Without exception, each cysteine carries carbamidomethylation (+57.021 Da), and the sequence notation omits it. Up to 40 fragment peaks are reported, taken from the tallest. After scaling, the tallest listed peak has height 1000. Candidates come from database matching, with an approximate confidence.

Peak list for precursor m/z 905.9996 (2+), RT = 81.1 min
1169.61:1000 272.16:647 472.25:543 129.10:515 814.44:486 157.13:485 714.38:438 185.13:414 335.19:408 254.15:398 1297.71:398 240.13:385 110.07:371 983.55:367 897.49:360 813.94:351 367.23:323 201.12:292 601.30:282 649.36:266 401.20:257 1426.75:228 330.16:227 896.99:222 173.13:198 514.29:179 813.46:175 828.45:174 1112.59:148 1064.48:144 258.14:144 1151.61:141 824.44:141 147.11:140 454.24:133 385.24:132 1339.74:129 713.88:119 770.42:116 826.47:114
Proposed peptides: {"AISLEKGEGLVLEHSTK": "99%"}
PTMs: none
Molecular formula: C79H135N21O27
Precursor mass error: +0.6 ppm
Bond coverage: 12 of 16
Protein match: Amino acid transporter heavy chain SLC3A1 (Slc3a1, Q91WV7)
Measured neutral mass: 1809.985 Da
Stretches of unproven order: A1-I2, G9-V11, S15-T16
Labelled peaks:
mz,ion
110.07,immonium H
129.10,y1-H2O
147.11,y1
157.13,a2
173.13,int(IS-CO)
185.13,b2
201.12,int(IS)
240.13,int(EK-H2O)
254.15,b3-H2O
258.14,int(EK)
272.16,b3
330.16,int(SLE)
335.19,y3
367.23,b4-H2O
385.24,b4
454.24,y4-H2O
472.25,y4
514.29,b5
601.30,y5
649.36,y12(2+)
713.88,y13(2+)
714.38,y6
770.42,y14(2+)
813.94,y15(2+)
814.44,y15(2+)+i
828.45,b8
896.99,prec-H2O(2+)
897.49,prec-NH3(2+)
983.55,y9
1112.59,y10
1151.61,y11-H2O
1169.61,y11
1297.71,y12
1339.74,b13
1426.75,y13

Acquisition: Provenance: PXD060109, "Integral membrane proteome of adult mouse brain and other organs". The sample derives from Mus musculus. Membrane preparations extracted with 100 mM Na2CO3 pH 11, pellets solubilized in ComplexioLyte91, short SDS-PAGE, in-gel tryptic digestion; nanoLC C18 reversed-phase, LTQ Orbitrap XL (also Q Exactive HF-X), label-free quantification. The sample: genotype: wild type; material: kidney; extract: integral membrane fraction (carbonate-extracted); time: adult. Proteolysis: trypsin.